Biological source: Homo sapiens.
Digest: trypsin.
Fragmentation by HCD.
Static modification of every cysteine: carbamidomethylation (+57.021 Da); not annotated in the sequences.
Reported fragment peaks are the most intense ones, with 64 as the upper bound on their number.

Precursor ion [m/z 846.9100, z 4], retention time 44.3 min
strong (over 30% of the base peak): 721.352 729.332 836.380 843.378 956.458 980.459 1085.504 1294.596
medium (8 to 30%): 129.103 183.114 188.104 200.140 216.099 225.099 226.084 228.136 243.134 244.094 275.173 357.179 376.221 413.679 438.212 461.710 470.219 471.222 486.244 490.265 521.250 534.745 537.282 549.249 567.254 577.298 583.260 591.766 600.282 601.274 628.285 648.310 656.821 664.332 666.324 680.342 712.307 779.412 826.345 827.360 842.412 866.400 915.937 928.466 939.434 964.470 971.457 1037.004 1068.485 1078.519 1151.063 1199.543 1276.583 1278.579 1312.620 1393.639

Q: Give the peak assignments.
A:
ion	m/z
y3+ +GAK	275.173
y4+ +T	376.221
y5+ +N	490.265
y6+ +S	577.298
y7+ +S	664.332
y8+ +G	721.352
y9+ +N[Deamidated]	836.380
y10+ +K	964.470
y11+ +N	1078.519
y13+ +SE	1294.596
y17++	866.400
y18++ +V	915.937
y19++ +E	980.459
y20++ +I	1037.004
b2+ +NT	216.099
b4+ +NR	486.244
b5+ +D	601.274
b6+ +Q	729.332
b7+ +N	843.378
b8+ +L	956.458
b9+ +E	1085.504
b10+ +N	1199.543
b10++	600.282
b11+ +L	1312.620
b11++	656.821
y1-H2O+	129.103
y2-H2O+	200.140
y13-H2O+	1276.583
y19-H2O++	971.457
b5-H2O+	583.260
b6-NH3+	712.307
b7-NH3+	826.345
b7-NH3++	413.679
b8-NH3+	939.434
b8-NH3++	470.219
b9-NH3+	1068.485
b9-NH3++	534.745
b10-NH3++	591.766
b11-NH3++	648.310
a2+	188.104
a8+	928.466
prec-H2O++++	842.412
int SH	225.099
int NL	228.136
int LE	243.134
int DQ	244.094
int NLE	357.179
int VNSH	438.212
int DQNL	471.222

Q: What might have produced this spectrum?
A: NTNRDQNLENLIEVNSHVSENKN[Deamidated]GSSNTGAK (almost certain)